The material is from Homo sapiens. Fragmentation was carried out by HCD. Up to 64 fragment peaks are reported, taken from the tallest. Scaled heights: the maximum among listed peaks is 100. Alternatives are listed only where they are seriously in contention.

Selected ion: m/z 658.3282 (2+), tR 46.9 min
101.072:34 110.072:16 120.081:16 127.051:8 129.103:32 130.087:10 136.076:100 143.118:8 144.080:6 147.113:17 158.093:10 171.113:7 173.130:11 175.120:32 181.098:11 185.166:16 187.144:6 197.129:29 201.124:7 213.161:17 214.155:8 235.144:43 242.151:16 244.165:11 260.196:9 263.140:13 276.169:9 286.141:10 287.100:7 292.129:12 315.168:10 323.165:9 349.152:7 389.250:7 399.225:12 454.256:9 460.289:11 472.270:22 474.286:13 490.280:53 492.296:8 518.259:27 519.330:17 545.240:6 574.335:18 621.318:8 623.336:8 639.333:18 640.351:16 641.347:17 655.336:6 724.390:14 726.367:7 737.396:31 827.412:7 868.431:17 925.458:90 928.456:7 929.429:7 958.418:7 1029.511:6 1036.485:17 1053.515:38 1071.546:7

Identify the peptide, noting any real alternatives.
VYQGMYNAITR
Estimated probability: 0.99
Alternative assignments: n/a

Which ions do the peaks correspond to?
136.076 (immonium Y), 925.458 (y8), 235.144 (a2), 1053.515 (y9), 101.072 (immonium Q), 175.120 (y1), 737.396 (y6), 518.259 (y9-H2O 2+), 574.335 (y5), 1036.485 (y9-NH3), 868.431 (y7), 263.140 (b2), 292.129 (internal YQ), 460.289 (y4), 158.093 (y1-NH3), 276.169 (y2), 349.152 (internal YQG), 389.250 (y3)

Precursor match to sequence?
The calculated m/z is 658.3268, so the error is +2.1 ppm.